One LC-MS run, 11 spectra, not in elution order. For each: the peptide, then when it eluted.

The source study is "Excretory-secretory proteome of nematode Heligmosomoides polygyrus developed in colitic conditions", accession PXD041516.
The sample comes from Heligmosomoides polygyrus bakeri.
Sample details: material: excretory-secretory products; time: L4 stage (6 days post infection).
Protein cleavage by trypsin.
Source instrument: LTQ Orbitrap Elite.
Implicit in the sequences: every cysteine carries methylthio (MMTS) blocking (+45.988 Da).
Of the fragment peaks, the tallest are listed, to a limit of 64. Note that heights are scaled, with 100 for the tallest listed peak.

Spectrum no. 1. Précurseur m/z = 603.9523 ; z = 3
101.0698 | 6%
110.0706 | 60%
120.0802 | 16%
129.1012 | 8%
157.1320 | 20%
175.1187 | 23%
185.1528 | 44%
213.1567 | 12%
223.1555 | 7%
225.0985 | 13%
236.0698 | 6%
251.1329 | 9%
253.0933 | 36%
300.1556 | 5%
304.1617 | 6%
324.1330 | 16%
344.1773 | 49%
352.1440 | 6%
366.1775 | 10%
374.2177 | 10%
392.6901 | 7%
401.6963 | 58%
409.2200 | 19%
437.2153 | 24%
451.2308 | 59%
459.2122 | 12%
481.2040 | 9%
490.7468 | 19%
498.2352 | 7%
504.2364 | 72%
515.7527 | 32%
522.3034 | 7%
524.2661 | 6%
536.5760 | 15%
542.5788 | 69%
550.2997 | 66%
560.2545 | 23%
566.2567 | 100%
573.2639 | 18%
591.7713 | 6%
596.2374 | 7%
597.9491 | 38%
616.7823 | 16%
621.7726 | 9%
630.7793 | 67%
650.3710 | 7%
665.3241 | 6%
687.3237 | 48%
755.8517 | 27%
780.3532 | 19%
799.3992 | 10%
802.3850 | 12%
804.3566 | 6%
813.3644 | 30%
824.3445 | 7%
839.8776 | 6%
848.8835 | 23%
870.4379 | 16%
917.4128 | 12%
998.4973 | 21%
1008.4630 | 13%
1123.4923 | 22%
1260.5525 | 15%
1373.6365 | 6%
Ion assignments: 175.12 y1 +R, 304.16 y2 +E, 451.23 y3 +F, 802.39 y6 +DHV, 401.70 y6^2+, 917.41 y7 +D, 459.21 y7^2+, 515.75 y8^2+ +L, 573.26 y9^2+ +D, 1373.64 y11 +ID, 687.32 y11^2+, 755.85 y12^2+ +H, 504.24 y12^3+, 813.36 y13^2+ +D, 542.58 y13^3+, 848.88 y14^2+ +A, 566.26 y14^3+, 300.16 b3 +IAD, 437.22 b4 +H, 550.30 b5 +I, 665.32 b6 +D, 780.35 b7 +D, 1008.46 b9 +LD, 1123.49 b10 +D, 1260.55 b11 +H, 630.78 b11^2+, 392.69 y6-H2O^2+, 804.36 y13-H2O^2+, 839.88 y14-H2O^2+, 621.77 b11-H2O^2+, 157.13 a2, 409.22 a4, 522.30 a5, 597.95 precursor-H2O^3+, 225.10 internal DH-CO, 253.09 internal DH, 324.13 internal ADH, 366.18 internal DHI, 481.20 internal DHID, 110.07 immonium H, 120.08 immonium F
Top hit: IADHIDDLDDHVFER
ID confidence: very high, 99%
Also possible: none close
Eluted at 83.6 min

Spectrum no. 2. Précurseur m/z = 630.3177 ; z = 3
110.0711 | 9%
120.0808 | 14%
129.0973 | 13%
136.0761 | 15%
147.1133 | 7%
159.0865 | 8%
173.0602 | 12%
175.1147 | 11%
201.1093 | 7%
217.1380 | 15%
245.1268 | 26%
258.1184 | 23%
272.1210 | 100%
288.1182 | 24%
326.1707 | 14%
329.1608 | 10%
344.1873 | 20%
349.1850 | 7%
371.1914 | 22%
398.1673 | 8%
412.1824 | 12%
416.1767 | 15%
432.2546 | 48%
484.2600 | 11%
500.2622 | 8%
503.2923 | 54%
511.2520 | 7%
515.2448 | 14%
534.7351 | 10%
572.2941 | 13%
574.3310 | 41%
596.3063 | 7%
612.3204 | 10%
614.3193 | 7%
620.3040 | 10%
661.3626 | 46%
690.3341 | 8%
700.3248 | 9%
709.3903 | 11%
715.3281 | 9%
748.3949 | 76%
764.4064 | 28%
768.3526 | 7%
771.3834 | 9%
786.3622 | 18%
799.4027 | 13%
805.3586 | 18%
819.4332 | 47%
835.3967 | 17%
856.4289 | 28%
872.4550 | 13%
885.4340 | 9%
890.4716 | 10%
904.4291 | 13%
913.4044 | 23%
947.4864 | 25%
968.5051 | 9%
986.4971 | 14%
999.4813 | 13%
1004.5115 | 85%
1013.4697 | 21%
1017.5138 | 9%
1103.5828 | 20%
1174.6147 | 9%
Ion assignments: 432.25 y4, 503.29 y5 +A, 574.33 y6 +A, 661.36 y7 +S, 748.39 y8 +S, 819.43 y9 +A, 890.47 y10 +A, 947.49 y11 +G, 1004.51 y12 +G, 1103.58 y13 +V, 1174.61 y14 +A, 272.12 b3 +DGV, 371.19 b4 +V, 715.33 b8, 786.36 b9 +A, 885.43 b10 +V, 999.48 b12 +GG, 872.46 y10-H2O, 986.50 y12-H2O, 511.25 b6-H2O, 768.35 b9-H2O
Top hit: DGVVSAGEAVGGAASSAAGTVR
ID confidence: very high, 99%
Also possible: none close
Eluted at 86.0 min

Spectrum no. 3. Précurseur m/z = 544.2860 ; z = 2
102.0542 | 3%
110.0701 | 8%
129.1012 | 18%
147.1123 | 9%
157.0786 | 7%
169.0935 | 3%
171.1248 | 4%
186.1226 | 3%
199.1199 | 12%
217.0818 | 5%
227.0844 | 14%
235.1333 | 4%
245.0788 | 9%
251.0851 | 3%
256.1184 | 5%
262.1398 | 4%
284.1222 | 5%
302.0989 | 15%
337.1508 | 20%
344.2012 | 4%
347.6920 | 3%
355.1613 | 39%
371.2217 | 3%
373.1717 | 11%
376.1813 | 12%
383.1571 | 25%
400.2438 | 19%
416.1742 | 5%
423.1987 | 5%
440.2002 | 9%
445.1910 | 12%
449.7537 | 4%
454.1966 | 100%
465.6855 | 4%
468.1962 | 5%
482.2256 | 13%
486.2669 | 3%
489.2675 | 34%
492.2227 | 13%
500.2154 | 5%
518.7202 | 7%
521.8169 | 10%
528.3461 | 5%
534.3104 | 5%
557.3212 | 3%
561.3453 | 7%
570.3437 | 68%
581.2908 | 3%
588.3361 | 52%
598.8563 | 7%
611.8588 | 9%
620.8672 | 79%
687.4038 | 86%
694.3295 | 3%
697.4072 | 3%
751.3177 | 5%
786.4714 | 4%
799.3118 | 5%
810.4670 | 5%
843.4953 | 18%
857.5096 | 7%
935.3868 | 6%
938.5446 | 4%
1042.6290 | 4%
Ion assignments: 147.11 y1 +K, 262.14 y2 +D, 376.18 y3 +N, 489.27 y4 +L, 588.34 y5 +V, 687.40 y6 +V, 344.20 y6^2+, 786.47 y7 +V, 843.50 y8 +G, 245.08 b2 +ED, 302.10 b3 +G, 129.10 y1-H2O, 383.16 b4-H2O, 482.23 b5-H2O, 581.29 b6-H2O, 102.05 a1, 217.08 a2
Top hit: EDGVVVLNDK
ID confidence: very high, 99%
Also possible: none close
Eluted at 55.1 min

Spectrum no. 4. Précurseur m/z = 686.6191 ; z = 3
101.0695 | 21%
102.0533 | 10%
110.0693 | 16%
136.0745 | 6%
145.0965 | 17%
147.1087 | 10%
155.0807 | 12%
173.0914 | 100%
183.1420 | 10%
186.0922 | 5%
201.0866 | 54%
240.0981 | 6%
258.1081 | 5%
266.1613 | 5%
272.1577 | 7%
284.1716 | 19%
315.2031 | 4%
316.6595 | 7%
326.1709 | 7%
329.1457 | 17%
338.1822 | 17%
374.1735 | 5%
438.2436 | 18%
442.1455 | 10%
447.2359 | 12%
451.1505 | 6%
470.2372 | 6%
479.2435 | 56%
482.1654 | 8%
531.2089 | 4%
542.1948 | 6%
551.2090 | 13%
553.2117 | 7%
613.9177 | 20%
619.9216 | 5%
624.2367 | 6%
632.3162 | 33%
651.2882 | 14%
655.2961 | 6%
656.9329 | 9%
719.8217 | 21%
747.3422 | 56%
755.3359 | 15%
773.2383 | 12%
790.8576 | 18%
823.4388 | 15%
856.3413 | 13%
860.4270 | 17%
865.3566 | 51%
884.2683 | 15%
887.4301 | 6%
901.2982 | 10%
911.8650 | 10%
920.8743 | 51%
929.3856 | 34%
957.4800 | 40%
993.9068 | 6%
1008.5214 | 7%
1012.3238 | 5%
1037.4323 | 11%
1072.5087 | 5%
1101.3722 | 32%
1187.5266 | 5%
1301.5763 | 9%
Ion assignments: 284.17 y2 +HK, 447.24 y3 +Y, 632.32 y5 +GQ, 316.66 y5^2+, 747.34 y6 +D, 374.17 y6^2+, 860.43 y7 +L, 957.48 y8 +P, 479.24 y8^2+, 1072.51 y9 +D, 1187.53 y10 +D, 1301.58 y11 +N, 651.29 y11^2+, 719.82 y12^2+ +H, 755.34 y13^2+ +A, 790.86 y14^2+ +A, 865.36 y15^2+ +C, 929.39 y16^2+ +Q, 619.92 y16^3+, 993.91 y17^2+ +E, 201.09 b2 +AE, 329.15 b3 +Q, 1101.37 b10, 266.16 y2-H2O, 470.24 y8-H2O^2+, 920.87 y16-NH3^2+, 173.09 a2, 240.10 internal EQ-H2O, 258.11 internal EQ, 326.17 internal DPL, 482.17 internal HNDD, 101.07 immonium Q, 110.07 immonium H, 136.07 immonium Y
Top hit: AEQCAAHNDDPLDGQYHK
ID confidence: very high, 99%
Also possible: none close
Eluted at 51.5 min

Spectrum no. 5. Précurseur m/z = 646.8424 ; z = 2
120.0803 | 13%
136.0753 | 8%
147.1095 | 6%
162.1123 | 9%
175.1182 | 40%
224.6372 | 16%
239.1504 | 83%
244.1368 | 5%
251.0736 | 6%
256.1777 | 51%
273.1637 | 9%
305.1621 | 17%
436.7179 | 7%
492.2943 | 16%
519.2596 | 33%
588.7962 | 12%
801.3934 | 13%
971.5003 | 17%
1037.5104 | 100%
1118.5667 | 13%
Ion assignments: 175.12 y1 +R, 492.29 y4 +AVF, 1037.51 y9, 519.26 y9^2+, 256.18 b2 +VR, 801.39 b7, 436.72 b8^2+ +A, 971.50 b9 +V, 1118.57 b10 +F, 305.16 y2-NH3, 588.80 y10-NH3^2+, 239.15 b2-NH3, 120.08 immonium F
Top hit: VRPSMTEAVFR
ID confidence: very high, 99%
Also possible: none close
Eluted at 67.1 min

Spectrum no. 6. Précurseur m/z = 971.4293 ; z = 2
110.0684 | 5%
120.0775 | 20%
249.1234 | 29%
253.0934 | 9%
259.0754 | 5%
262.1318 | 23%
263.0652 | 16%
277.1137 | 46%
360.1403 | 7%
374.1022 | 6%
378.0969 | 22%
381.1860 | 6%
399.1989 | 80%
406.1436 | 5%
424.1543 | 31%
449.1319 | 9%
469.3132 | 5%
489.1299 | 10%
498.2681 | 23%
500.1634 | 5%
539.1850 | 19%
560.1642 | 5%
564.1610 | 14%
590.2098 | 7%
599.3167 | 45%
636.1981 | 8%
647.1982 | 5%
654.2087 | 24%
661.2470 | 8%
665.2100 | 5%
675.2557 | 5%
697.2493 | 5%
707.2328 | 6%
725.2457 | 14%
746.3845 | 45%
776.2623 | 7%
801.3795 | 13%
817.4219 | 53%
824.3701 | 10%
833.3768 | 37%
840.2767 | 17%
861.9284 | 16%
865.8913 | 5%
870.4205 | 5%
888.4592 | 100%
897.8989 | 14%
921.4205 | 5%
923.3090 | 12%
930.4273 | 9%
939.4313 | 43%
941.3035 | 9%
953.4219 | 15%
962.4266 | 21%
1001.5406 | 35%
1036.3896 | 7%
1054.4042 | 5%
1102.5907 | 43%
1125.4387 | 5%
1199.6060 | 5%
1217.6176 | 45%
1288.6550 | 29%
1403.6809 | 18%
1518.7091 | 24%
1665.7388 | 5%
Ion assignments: 399.20 y3 +HDK, 498.27 y4 +V, 599.32 y5 +T, 746.38 y6 +F, 817.42 y7 +A, 888.46 y8 +A, 1001.54 y9 +I, 1102.59 y10 +T, 1217.62 y11 +D, 1288.66 y12 +A, 1403.68 y13 +D, 1518.71 y14 +D, 1665.74 y15 +M[+15.9949], 833.38 y15^2+, 897.90 y16^2+ +E, 424.15 b3 +FEM[+15.9949], 539.19 b4 +D, 654.21 b5 +D, 725.25 b6 +A, 840.28 b7 +D, 1054.40 b9 +TI, 1125.44 b10 +A, 381.19 y3-H2O, 1199.61 y11-H2O, 801.38 y15-CH4SO^2+, 824.37 y15-H2O^2+, 406.14 b3-H2O, 590.21 b5-CH4SO, 636.20 b5-H2O, 661.25 b6-CH4SO, 707.23 b6-H2O, 923.31 b8-H2O, 1036.39 b9-H2O, 249.12 a2, 697.25 a6, 939.43 precursor-CH4SO^2+, 962.43 precursor-H2O^2+, 253.09 internal HD, 378.10 internal M[+15.9949]DD, 449.13 internal M[+15.9949]DDA
Top hit: FEM[+15.9949]DDADTIAAFTVHDK
ID confidence: very high, 99%
Also possible: none close
Eluted at 91.1 min

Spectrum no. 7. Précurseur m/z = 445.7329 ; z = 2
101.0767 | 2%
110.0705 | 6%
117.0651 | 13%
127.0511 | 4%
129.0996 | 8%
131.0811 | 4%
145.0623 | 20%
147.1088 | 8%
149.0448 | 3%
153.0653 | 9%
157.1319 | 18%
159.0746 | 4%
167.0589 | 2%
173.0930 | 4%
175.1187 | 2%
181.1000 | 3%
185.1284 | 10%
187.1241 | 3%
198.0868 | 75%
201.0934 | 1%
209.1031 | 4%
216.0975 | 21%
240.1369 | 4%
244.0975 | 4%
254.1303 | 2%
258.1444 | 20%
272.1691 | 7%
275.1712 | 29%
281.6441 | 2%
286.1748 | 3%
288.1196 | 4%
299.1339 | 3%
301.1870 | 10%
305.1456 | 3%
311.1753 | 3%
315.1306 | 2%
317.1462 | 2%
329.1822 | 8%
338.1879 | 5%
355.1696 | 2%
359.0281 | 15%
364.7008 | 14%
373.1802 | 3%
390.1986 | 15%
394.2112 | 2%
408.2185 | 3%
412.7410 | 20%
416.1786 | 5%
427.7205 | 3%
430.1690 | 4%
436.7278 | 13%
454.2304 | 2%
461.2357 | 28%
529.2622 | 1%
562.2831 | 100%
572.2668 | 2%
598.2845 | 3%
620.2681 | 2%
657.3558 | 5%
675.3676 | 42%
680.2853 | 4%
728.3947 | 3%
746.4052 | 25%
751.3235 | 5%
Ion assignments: 275.17 y2 +QK, 390.20 y3 +D, 461.24 y4 +A, 562.28 y5 +T, 281.64 y5^2+, 675.37 y6 +L, 338.19 y6^2+, 746.41 y7 +A, 145.06 b2 +GS, 216.10 b3 +A, 329.18 b4 +L, 258.14 y2-NH3, 657.36 y6-H2O, 728.39 y7-H2O, 364.70 y7-H2O^2+, 408.22 y8-H2O^2+, 127.05 b2-H2O, 198.09 b3-H2O, 311.18 b4-H2O, 598.28 b7-H2O, 117.07 a2, 301.19 a4, 436.73 precursor-H2O^2+, 157.13 internal AL-CO, 173.09 internal TA, 185.13 internal AL, 286.17 internal ALT, 288.12 internal TAD, 315.13 internal ADQ, 416.18 internal TADQ
Top hit: GSALTADQK
ID confidence: very high, 99%
Also possible: none close
Eluted at 28.4 min

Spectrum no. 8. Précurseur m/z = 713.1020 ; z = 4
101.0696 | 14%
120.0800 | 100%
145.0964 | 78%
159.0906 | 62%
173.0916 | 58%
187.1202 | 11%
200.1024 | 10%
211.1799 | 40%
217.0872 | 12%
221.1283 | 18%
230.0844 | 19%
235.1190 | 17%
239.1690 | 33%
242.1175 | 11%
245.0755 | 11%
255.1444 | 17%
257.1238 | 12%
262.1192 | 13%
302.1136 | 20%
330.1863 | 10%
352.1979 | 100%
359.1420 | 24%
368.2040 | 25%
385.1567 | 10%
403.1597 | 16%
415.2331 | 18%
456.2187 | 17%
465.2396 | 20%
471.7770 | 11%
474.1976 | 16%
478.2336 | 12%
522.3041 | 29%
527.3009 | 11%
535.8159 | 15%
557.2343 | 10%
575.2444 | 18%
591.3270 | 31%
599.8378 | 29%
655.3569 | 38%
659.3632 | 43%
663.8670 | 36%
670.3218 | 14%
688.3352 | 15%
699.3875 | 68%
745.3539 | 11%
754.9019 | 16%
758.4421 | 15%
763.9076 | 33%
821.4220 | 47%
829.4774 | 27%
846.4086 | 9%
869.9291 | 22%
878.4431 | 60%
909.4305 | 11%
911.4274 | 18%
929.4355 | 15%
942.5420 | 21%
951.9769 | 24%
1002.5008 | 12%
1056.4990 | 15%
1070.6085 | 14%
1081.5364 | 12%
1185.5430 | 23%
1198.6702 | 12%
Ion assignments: 255.14 y2 +HV, 352.20 y3 +P, 522.30 y5 +GL, 659.36 y6 +H, 330.19 y6^2+, 758.44 y7 +V, 829.48 y8 +A, 415.23 y8^2+, 942.54 y9 +L, 471.78 y9^2+, 1070.61 y10 +Q, 535.82 y10^2+, 1198.67 y11 +Q, 599.84 y11^2+, 663.87 y12^2+ +Q, 699.39 y13^2+ +A, 763.91 y14^2+ +E, 821.42 y15^2+ +D, 878.44 y16^2+ +N, 951.98 y17^2+ +F, 1002.50 y18^2+ +T, 1081.54 y20^2+ +GT, 173.09 b2 +TA, 474.20 b4 +WD, 575.24 b5 +T, 688.34 b6 +L, 745.35 b7 +G, 846.41 b8 +T, 911.43 b25^3+, 527.30 y10-NH3^2+, 591.33 y11-NH3^2+, 655.36 y12-NH3^2+, 754.90 y14-H2O^2+, 869.93 y16-NH3^2+, 557.23 b5-H2O, 670.32 b6-H2O, 929.44 b9-H2O, 145.10 a2, 200.10 internal AQ, 235.12 internal PH, 245.08 internal DE, 257.12 internal QQ, 262.12 internal FN, 302.11 internal WD, 403.16 internal WDT, 456.22 internal AQQQ, 101.07 immonium Q, 120.08 immonium F, 159.09 immonium W
Top hit: TAWDTLGTTFNDEAQQQLAVHGLPHV
ID confidence: very high, 99%
Also possible: none close
Eluted at 140.8 min

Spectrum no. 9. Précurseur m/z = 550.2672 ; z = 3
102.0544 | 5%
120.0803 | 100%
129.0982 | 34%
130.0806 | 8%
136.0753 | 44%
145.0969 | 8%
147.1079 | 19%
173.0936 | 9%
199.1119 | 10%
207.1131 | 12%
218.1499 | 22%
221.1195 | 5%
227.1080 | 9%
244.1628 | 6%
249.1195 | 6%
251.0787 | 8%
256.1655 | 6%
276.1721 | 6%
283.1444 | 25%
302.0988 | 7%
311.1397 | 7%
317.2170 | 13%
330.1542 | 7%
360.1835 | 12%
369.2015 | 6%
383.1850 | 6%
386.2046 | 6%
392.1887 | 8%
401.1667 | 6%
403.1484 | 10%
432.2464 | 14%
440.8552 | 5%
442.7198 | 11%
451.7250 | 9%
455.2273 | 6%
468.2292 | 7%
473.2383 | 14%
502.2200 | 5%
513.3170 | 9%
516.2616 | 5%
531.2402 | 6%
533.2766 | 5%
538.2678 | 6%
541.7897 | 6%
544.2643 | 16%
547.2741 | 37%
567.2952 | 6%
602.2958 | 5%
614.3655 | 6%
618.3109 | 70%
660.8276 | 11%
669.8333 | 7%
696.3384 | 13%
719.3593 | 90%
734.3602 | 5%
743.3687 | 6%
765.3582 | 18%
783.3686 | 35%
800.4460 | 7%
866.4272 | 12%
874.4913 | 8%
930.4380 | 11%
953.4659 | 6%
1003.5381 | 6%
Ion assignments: 218.15 y2 +AK, 317.22 y3 +V, 432.25 y4 +D, 547.27 y5 +D, 618.31 y6 +A, 719.36 y7 +T, 360.18 y7^2+, 866.43 y8 +F, 953.47 y9 +S, 669.83 y13^2+, 743.37 y14^2+ +F, 311.14 b2 +YF, 567.30 b5 +KGA, 696.34 b6 +E, 783.37 b7 +S, 392.19 b7^2+, 930.44 b8 +F, 468.23 y9-H2O^2+, 660.83 y13-H2O^2+, 734.36 y14-H2O^2+, 765.36 b7-H2O, 383.19 b7-H2O^2+, 283.14 a2, 544.26 precursor-H2O^3+, 145.10 internal TA-CO, 173.09 internal TA, 276.17 internal FK, 302.10 internal ADD, 386.20 internal KGAE, 401.17 internal ADDV, 403.15 internal TADD, 102.05 immonium E, 120.08 immonium F, 136.08 immonium Y
Top hit: YFKGAESFTADDVAK
ID confidence: very high, 99%
Also possible: none close
Eluted at 70.0 min

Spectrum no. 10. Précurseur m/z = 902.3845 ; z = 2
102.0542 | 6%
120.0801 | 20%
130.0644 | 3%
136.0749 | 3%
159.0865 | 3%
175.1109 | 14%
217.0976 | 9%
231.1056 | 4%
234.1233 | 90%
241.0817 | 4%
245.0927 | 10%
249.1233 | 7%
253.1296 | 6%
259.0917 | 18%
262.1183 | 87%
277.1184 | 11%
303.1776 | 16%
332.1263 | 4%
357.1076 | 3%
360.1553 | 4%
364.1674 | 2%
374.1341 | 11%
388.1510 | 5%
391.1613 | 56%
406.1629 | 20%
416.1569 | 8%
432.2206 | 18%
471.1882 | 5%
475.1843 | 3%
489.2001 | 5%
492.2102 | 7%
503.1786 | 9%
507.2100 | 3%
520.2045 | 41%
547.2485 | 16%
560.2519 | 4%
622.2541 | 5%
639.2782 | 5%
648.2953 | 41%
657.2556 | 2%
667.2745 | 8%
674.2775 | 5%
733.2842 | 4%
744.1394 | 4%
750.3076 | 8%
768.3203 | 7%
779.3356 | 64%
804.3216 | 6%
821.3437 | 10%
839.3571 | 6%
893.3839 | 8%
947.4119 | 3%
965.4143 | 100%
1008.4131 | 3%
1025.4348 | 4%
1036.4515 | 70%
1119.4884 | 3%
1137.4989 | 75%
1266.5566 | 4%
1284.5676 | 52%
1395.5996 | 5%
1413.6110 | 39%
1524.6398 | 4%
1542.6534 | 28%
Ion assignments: 303.18 y2 +QR, 432.22 y3 +E, 547.25 y4 +D, 648.30 y5 +T, 779.34 y6 +M, 965.41 y7 +W, 1036.45 y8 +A, 1137.50 y9 +T, 1284.57 y10 +F, 1413.61 y11 +E, 1542.65 y12 +E, 262.12 b2 +NF, 391.16 b3 +E, 520.20 b4 +E, 667.27 b5 +F, 768.32 b6 +T, 839.36 b7 +A, 1025.43 b8 +W, 947.41 y7-H2O, 1119.49 y9-H2O, 560.25 y9-H2O^2+, 1266.56 y10-H2O, 1395.60 y11-H2O, 1524.64 y12-H2O, 245.09 b2-NH3, 374.13 b3-NH3, 503.18 b4-NH3, 750.31 b6-H2O, 821.34 b7-H2O, 1008.41 b8-NH3, 234.12 a2, 492.21 a4, 639.28 a5, 893.38 precursor-H2O^2+, 241.08 internal EE-H2O, 249.12 internal FT, 259.09 internal EE, 277.12 internal FE, 388.15 internal FEE-H2O, 406.16 internal FEE, 507.21 internal EEFT, 102.05 immonium E, 120.08 immonium F
Top hit: NFEEFTAWMTDEQR
ID confidence: very high, 99%
Also possible: none close
Eluted at 130.6 min

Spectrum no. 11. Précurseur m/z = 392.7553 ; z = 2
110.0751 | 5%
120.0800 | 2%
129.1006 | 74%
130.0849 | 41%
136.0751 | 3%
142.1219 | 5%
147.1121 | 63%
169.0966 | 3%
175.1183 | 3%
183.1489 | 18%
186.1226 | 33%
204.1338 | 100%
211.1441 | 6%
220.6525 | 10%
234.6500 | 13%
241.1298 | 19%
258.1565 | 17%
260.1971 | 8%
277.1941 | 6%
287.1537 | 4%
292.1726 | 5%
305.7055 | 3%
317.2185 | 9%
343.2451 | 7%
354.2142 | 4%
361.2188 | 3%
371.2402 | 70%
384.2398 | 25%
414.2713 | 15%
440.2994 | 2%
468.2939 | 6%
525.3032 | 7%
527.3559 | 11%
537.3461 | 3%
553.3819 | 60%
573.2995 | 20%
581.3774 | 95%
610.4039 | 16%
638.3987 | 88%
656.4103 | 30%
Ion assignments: 147.11 y1 +K, 204.13 y2 +G, 317.22 y3 +L, 414.27 y4 +P, 527.36 y5 +L, 258.16 b2 +TR, 371.24 b3 +L, 468.29 b4 +P, 234.65 b4^2+, 581.38 b5 +L, 638.40 b6 +G, 129.10 y1-H2O, 130.08 y1-NH3, 186.12 y2-H2O, 241.13 b2-NH3, 354.21 b3-NH3, 343.25 a3, 440.30 a4, 553.38 a5, 610.40 a6, 384.24 precursor-NH3^2+, 183.15 internal LP-CO, 211.14 internal LP
Top hit: TRLPLGK
ID confidence: very high, 99%
Also possible: none close
Eluted at 39.1 min